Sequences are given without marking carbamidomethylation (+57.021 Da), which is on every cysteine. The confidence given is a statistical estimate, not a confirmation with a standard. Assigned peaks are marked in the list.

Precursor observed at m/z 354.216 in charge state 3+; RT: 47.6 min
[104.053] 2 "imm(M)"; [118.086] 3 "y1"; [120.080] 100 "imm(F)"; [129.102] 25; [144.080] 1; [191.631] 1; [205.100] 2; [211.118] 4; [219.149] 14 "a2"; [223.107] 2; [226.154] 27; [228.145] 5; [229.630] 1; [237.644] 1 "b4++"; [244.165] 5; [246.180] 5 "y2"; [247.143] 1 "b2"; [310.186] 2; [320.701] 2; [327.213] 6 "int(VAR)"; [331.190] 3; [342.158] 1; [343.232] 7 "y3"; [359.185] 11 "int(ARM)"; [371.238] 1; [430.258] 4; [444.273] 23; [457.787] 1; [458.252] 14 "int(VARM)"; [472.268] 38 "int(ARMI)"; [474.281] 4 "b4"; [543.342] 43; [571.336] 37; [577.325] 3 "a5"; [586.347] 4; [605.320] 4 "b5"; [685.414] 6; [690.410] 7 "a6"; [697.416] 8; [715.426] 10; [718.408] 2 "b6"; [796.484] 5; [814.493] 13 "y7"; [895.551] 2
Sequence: FVARMIPKV
How sure: almost certain
Modified residues: none; Elemental formula: C50H85N13O10S; Monoisotopic mass: 1059.6263 Da; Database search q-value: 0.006; Measured neutral mass: 1059.626 Da

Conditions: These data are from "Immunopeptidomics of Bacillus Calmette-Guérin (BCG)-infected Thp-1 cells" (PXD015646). Sample conditions: organism: Homo sapiens infected with Mycobacterium bovis BCG; strain: THP-1; material: macrophage-like cells (PMA-differentiated); treatment: infection with BCG-GFP; extract: HLA class I-bound peptides (W6/32 immunoprecipitation); fraction: pooled even HPLC fractions. Digestion enzyme: none used. Analysis was carried out on Orbitrap Fusion Lumos.